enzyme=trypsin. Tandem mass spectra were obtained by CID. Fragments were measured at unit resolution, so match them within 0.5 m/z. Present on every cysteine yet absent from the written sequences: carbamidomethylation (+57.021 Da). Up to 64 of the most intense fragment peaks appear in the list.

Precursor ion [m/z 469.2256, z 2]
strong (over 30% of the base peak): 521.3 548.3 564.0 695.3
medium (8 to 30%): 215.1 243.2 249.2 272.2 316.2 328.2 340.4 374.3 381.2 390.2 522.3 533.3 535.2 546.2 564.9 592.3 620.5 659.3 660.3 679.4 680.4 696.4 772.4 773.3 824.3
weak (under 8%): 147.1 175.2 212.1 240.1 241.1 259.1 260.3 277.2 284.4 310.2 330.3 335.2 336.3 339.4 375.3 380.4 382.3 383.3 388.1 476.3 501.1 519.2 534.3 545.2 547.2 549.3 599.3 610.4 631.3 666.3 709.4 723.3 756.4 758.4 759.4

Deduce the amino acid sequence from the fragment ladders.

The neutral mass calculated from the precursor m/z 469.2256 and charge 2+ is 936.437 Da.

Start at 19.018 (water plus a proton) and follow the y series from the C-terminus:
y1 175.2: +156.2 = R
y2 272.2: +97.0 = P
y4 548.3: +276.1 = tentatively E + F, or E + M(+15.99), or L/I + Y, order unknown
y5 695.3: +147.0 = tentatively F, or M(+15.99)
y6 824.3: +129.0 = E
From the last y ion to the intact peptide (MH+): 113.1 = L/I

In the b series, reading runs from the N-terminus and begins at a proton (1.007):
b2 243.2: +242.2 = tentatively E + L/I, or K/Q + N, order unknown
b3 390.2: +147.0 = tentatively F, or M(+15.99)
b4 519.2: +129.0 = E
b5 666.3: +147.1 = F
Delta mass, final b ion to full peptide (MH+ minus water): 253.1 = tentatively P + R, order unknown

Partial sequence: LE[147.0 Da]EFPR. Each L may be isoleucine.

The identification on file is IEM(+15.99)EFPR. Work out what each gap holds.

147.0: M(+15.99), 147.035 by calculation
Peptide mass: 936.438 Da (calculated).

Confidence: 99%
What each peak is: 175.2: y1; 272.2: y2; 548.3: y4; 695.3: y5; 824.3: y6; 243.2: b2; 390.2: b3; 519.2: b4; 666.3: b5; 215.1: a2; 549.3: y4 13C; 696.4: y5 13C